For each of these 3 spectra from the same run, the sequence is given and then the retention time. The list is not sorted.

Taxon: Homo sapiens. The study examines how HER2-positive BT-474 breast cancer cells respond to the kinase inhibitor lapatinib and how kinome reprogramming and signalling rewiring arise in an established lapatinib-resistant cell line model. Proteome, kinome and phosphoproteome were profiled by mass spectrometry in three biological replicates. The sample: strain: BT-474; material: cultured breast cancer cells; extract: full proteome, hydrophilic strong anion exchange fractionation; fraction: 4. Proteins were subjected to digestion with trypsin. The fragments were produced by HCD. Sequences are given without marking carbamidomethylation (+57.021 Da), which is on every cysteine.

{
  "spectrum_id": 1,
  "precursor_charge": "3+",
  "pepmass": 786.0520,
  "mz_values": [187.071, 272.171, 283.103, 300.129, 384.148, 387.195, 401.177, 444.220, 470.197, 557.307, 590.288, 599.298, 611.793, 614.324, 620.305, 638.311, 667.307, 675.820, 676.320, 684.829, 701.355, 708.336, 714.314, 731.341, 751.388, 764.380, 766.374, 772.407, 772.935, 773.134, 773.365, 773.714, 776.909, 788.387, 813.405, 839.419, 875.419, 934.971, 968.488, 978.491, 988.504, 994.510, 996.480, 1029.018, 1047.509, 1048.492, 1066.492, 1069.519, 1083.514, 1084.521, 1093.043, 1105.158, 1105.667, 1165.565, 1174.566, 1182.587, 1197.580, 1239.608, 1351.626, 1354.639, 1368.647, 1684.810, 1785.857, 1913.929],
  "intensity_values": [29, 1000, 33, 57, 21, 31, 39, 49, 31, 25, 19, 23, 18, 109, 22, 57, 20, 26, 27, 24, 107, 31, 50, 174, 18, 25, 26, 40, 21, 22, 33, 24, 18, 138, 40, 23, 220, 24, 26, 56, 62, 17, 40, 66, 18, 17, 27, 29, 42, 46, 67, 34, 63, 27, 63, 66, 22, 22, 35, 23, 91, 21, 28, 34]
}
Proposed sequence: (+43.01)-QQTSSRPPASVGELSSSGLGDPR
Certainty: 99%
Peak annotations:
187.071	int. GE
272.171	y2+
283.103	b2-NH3+
300.129	b2+
384.148	b3-NH3+
387.195	y3+
401.177	b3+
444.220	y4+
470.197	b4-H2O+
557.307	y5+
611.793	b12-NH3++
614.324	y6+
620.305	b12++
675.820	b13-H2O++
676.320	b13-H2O++ isotope
684.829	b13++
701.355	y7+
714.314	b6-NH3+
731.341	b6+
788.387	y8+
813.405	y17++
875.419	y9+
934.971	y19++
968.488	a9+
978.491	y20++
988.504	y10+
996.480	b9+
1029.018	y21++
1066.492	b10-NH3+
1083.514	b10+
1084.521	y22-NH3++
1093.043	y22++
1165.565	b11-NH3+
1174.566	y12+
1182.587	b11+
1239.608	b12+
1351.626	b13-NH3+
1368.647	b13+
tR = 41.1 min

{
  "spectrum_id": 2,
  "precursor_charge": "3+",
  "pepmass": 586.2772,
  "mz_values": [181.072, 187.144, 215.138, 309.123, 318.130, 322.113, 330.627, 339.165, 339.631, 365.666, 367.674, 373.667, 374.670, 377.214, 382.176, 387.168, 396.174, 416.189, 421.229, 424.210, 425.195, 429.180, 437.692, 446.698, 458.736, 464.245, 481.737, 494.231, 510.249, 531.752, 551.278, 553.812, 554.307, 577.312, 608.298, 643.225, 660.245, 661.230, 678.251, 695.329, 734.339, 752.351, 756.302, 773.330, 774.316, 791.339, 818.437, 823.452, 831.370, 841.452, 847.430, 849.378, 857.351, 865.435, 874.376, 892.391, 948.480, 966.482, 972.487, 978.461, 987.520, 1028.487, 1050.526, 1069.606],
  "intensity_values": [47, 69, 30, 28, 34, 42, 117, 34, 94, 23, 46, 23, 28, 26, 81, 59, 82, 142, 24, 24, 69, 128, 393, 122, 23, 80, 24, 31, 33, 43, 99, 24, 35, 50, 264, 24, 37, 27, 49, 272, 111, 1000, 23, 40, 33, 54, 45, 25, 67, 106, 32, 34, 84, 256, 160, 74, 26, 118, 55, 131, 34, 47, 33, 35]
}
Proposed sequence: (+43.01)-HADHSSLTLGSGSSTTR
Certainty: 99%
Peak annotations:
181.072	b1+
187.144	int. LT-CO
215.138	int. LT
330.627	b6-H2O++
339.165	y7-H2O++
339.631	b6++
367.674	y8-H2O++
377.214	y3+
387.168	b7-H2O++
396.174	b7++
437.692	b8-H2O++
446.698	b8++
464.245	y4+
494.231	b9-H2O++
531.752	b10++
551.278	y5+
608.298	y6+
660.245	b6-H2O+
695.329	y7+
734.339	y8-H2O+
752.351	y8+
773.330	b7-H2O+
791.339	b7+
847.430	y9-H2O+
865.435	y9+
874.376	b8-H2O+
892.391	b8+
948.480	y10-H2O+
966.482	y10+
tR = 24.5 min

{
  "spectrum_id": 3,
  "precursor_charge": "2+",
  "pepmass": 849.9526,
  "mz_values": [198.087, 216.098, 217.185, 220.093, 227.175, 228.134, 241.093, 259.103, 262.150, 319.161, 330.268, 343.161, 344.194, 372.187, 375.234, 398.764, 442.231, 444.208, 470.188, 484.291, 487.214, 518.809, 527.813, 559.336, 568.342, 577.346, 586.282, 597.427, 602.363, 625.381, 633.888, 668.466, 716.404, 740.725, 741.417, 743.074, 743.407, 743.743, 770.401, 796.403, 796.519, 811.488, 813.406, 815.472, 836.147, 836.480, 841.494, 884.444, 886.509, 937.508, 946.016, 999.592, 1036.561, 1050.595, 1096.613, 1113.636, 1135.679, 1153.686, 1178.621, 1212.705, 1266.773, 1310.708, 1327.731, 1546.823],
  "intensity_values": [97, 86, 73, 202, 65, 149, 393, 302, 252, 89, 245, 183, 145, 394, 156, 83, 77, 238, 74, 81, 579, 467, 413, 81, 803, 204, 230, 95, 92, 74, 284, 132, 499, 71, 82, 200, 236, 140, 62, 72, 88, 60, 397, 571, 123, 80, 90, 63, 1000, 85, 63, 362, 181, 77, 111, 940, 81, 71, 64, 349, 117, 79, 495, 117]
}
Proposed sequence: (+43.01)-TNLDVNLAVNNLLSR
Certainty: 90%
Peak annotations:
227.175	int. LL
228.134	int. NL
241.093	b2-H2O+
259.103	b2+
262.150	y2+
343.161	int. NLD
344.194	a3+
372.187	b3+
375.234	y3+
442.231	int. NLDV
470.188	b4-NH3+
487.214	b4+
586.282	b5+
602.363	y5+
716.404	y6+
813.406	b7+
815.472	y7+
884.444	b8+
886.509	y8+
999.592	y9+
1096.613	y10-NH3+
1113.636	y10+
1212.705	y11+
1310.708	y12-NH3+
1327.731	y12+
tR = 74.7 min